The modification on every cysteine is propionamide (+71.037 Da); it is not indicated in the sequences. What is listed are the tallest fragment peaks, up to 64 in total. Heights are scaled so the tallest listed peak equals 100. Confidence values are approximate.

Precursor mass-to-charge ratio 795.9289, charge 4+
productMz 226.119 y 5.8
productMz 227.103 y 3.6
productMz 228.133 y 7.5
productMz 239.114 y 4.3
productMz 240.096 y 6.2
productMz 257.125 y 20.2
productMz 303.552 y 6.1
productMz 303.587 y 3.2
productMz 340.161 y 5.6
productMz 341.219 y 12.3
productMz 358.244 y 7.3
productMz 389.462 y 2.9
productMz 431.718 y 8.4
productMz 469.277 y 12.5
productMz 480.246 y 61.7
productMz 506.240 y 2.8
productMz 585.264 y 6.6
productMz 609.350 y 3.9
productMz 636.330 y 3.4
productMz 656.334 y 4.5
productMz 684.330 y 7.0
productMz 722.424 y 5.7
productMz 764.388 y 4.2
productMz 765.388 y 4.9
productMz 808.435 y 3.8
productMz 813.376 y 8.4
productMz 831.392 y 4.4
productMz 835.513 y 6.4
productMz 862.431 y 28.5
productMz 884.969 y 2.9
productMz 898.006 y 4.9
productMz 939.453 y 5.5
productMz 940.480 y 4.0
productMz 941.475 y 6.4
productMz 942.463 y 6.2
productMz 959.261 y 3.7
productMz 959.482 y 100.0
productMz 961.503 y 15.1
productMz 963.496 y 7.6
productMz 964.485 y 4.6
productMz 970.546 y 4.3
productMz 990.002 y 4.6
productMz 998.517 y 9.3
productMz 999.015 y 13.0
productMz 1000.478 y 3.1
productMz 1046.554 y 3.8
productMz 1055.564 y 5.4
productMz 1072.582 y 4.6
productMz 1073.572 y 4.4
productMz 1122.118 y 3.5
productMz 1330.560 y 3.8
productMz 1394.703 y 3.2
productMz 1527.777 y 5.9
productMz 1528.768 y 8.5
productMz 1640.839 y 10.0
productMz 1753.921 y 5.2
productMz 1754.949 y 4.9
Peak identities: 636.330 y5 | 765.388 y6 +E | 862.431 y7 +P | 431.718 y7++ | 959.482 y8 +P | 480.246 y8++ | 1072.582 y9 +L | 341.219 b3 +LVQ | 469.277 b4 +Q | 808.435 b7 +PQN | 939.453 b8 +M | 998.517 b18++ | 941.475 y8-H2O | 942.463 y8-NH3 | 1640.839 b14-NH3 | 961.503 b17-NH3++ | 990.002 b18-NH3++ | 1046.554 b19-NH3++ | 226.119 internal QP | 227.103 internal PE | 228.133 internal VQ | 257.125 internal QQ | 340.161 internal PQN | 585.264 internal PPENF | 999.015 b18++ iso1
Proposed peptides:
1. LVQQPQNMSTFINRPALGILPPENFVEK 0.90
Molecular formula: C144H230N38O41S
Precursor mass error: +2.0 ppm
Cleavages seen: 10 of 27
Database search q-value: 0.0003
Organism: Bos taurus
Neutral mass: 3179.686 Da
Residues the ladder does not order: L1-Q3, P5-N7, S9-G18, N24-K28

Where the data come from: The sample under study is from Bos taurus. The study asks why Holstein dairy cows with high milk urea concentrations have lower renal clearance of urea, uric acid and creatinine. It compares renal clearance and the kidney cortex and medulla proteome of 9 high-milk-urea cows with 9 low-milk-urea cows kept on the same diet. The peptides come from proteins digested with trypsin. Spectra were acquired on Q Exactive HF.